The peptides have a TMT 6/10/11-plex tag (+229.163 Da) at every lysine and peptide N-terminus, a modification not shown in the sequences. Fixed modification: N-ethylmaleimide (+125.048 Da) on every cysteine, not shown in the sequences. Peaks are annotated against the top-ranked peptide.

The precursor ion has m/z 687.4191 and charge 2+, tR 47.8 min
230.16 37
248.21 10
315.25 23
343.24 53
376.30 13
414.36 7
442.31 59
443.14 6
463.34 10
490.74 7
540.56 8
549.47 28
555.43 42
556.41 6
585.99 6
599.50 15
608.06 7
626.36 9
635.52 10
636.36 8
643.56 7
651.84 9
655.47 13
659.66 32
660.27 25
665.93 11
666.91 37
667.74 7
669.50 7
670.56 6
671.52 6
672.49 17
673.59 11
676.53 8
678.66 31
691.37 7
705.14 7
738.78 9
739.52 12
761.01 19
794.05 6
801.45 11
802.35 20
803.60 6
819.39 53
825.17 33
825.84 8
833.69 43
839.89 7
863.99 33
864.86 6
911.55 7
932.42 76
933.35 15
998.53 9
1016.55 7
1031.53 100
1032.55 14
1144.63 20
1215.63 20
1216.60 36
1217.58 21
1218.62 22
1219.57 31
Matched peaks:
y1: 376.30
y2: 463.34
y3: 691.37
y4: 819.39
y5: 932.42
y6: 1031.53
b1: 343.24
b2: 442.31
b3: 555.43
b5: 911.55
b6: 998.53
y4-H2O: 801.45
y4-NH3: 802.35
a1: 315.25
a2: 414.36
a4: 655.47
prec-H2O(2+): 678.66
b2 iso1: 443.14
b3 iso1: 556.41
y5 iso1: 933.35
y6 iso1: 1032.55
Proposed peptide: IVIQCSK
Match probability: 99%
Other contenders: none
Modifications: only the fixed ones | Precursor mass error: +6.0 ppm | Intensity explained: 46% | Bond coverage: 6 of 6 | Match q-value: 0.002 | Protein's organism: Mus musculus | Precursor neutral mass: 1372.824 Da | Stretches of unproven order: none

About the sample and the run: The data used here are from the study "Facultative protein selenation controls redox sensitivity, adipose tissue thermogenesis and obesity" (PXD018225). The sample derives from Mus musculus. Proteins were cut into peptides with trypsin. Fragmentation: CID; instrument: LTQ Orbitrap Velos. Low-resolution MS/MS; allow 0.5 m/z on fragment masses.